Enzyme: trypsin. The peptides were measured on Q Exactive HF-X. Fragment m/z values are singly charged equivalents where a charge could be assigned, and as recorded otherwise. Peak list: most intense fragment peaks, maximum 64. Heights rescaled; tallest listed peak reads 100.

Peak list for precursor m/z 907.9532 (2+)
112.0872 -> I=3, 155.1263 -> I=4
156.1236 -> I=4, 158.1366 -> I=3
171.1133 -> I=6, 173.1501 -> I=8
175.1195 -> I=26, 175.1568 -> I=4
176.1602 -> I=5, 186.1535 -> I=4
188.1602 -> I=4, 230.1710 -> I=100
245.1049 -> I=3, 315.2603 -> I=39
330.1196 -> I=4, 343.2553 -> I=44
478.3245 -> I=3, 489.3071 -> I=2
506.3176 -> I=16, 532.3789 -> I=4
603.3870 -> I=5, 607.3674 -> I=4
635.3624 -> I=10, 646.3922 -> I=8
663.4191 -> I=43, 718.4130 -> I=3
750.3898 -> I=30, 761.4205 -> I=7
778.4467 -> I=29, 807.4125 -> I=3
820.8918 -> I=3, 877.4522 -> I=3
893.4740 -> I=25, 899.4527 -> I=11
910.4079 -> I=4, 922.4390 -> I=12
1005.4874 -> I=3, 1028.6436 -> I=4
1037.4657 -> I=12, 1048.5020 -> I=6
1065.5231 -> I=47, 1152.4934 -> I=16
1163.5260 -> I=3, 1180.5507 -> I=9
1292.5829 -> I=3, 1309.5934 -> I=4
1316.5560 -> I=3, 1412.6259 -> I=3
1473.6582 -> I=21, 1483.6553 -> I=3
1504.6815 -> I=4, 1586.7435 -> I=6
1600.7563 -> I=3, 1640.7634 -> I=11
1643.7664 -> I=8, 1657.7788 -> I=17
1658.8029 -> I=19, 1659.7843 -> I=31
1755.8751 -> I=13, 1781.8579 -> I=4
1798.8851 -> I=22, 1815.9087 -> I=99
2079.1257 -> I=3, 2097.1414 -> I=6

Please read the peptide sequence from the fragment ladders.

Charge 2+ and m/z 907.9532 put the neutral mass of the precursor at 1813.892 Da.

y series, C-terminal end first, starting from the mass of water plus a proton (19.018):
y1 175.1195: +156.1017 = R
y2 532.3789: +357.2594 = K(+229.16)
y3 663.4191: +131.0402 = M
y4 778.4467: +115.0276 = D
y5 893.4740: +115.0273 = D
y7 1065.5231: +172.0491 = a mass that would fit D + G
y8 1180.5507: +115.0276 = D
y9 1309.5934: +129.0427 = E
What is left from the last y ion to MH+: 505.31 = a mass that would fit L/I + Y, after taking off the terminal +229.16

b series | from N-terminus | start H+ (1.007):
b1 343.2553: +342.2480 = L/I with the terminal +229.16
b2 506.3176: +163.0623 = Y
b3 635.3624: +129.0448 = E
b4 750.3898: +115.0274 = D
b5 807.4125: +57.0227 = G
b6 922.4390: +115.0265 = D
b7 1037.4657: +115.0267 = D
b8 1152.4934: +115.0277 = D
How far from the last b ion to MH+ minus water? 644.40 = a gap, not read here

The peptide comes out as [TMT6plex]-IYEDGDDDMK[TMT6plex]R, calculated mass 1813.892 Da. Caveat: nothing in these steps tells L from I.

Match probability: 99%
Explained peaks:
175.1195: y1
532.3789: y2
663.4191: y3
778.4467: y4
893.4740: y5
1065.5231: y7
1180.5507: y8
1309.5934: y9
343.2553: b1
506.3176: b2
635.3624: b3
750.3898: b4
807.4125: b5
922.4390: b6
1037.4657: b7
1152.4934: b8
646.3922: y3-17
761.4205: y4-17
1048.5020: y7-17
1163.5260: y8-17
315.2603: a1
478.3245: a2
607.3674: a3
489.3071: int MK[TMT6plex]
112.0872: R-17 immonium
230.1710: whole tag